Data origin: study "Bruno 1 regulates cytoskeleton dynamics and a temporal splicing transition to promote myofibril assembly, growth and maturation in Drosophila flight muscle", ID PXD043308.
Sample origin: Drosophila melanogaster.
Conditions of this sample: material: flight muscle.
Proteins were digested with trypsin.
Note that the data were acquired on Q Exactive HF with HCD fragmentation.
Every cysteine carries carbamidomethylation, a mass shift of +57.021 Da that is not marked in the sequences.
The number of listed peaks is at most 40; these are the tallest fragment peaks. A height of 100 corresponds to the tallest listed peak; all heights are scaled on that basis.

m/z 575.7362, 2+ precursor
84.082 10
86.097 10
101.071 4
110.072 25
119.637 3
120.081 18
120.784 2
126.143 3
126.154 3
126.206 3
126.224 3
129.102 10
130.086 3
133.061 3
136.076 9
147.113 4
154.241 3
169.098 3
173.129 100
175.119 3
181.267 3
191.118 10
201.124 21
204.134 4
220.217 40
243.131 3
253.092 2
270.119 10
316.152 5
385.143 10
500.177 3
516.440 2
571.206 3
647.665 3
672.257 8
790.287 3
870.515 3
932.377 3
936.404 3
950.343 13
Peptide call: TVDYTADDHN, 0.99
Molecular formula: C47H67N13O21 | Monoisotopic mass: 1149.4574 Da | Precursor error: +0.3 ppm | Explained intensity: 57% | Bond coverage: 8 of 9 | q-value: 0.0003 | Source protein: GEO11286p1 (CG7072, Q5U126) | Protein's organism: Drosophila melanogaster | Precursor neutral mass: 1149.458 Da | Stretches of unproven order: T1-V2
Peak labels:
m/z 133.061: y_1
m/z 270.119: y_2
m/z 385.143: y_3
m/z 500.177: y_4
m/z 571.206: y_5
m/z 672.257: y_6
m/z 950.343: y_8
m/z 201.124: b_2
m/z 316.152: b_3
m/z 253.092: y_2-NH3
m/z 173.129: a_2
m/z 110.072: Imm-H
m/z 136.076: Imm-Y